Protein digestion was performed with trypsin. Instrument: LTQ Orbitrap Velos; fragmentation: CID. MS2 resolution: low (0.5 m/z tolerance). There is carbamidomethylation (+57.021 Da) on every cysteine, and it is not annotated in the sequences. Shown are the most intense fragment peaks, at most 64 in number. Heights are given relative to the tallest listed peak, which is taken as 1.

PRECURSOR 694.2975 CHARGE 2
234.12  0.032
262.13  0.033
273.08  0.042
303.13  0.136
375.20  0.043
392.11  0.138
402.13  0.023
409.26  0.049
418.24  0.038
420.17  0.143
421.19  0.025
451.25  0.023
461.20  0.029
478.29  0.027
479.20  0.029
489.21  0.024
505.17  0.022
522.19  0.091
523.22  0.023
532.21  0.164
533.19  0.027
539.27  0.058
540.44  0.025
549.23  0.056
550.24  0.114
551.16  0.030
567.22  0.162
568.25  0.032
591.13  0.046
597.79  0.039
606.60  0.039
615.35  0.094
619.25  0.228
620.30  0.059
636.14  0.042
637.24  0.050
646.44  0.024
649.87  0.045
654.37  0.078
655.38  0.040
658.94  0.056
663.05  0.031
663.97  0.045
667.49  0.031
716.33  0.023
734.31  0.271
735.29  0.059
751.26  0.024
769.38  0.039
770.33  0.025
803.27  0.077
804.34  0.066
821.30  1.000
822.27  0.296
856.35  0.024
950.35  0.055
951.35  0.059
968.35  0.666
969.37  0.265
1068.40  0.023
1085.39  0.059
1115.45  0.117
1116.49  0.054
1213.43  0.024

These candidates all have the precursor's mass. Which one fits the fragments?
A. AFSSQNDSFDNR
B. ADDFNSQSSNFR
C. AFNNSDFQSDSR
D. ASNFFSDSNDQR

Candidate D. b and y ions that find a matching peak: 3 for A, 4 for B, 3 for C and 18 for D.

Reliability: 99%
Fragment matches:
mz,ion
273.08,b3
303.13,y2
392.11,a4
402.13,b4-H2O
418.24,y3
420.17,b4
421.19,b4 iso1
532.21,y4
533.19,y4 iso1
539.27,a5
549.23,b5-H2O
550.24,b5-NH3
551.16,b5-NH3 iso1
567.22,b5
568.25,b5 iso1
615.35,y10++
619.25,y5
620.30,y5 iso1
637.24,b6-NH3
654.37,b6
655.38,b6 iso1
716.33,y6-H2O
734.31,y6
735.29,y6 iso1
751.26,b7-H2O
769.38,b7
803.27,y7-H2O
821.30,y7
822.27,y7 iso1
856.35,b8
950.35,y8-H2O
951.35,y8-NH3
968.35,y8
969.37,y8 iso1
1068.40,b10-NH3
1085.39,b10
1115.45,y9
1116.49,y9 iso1
1213.43,b11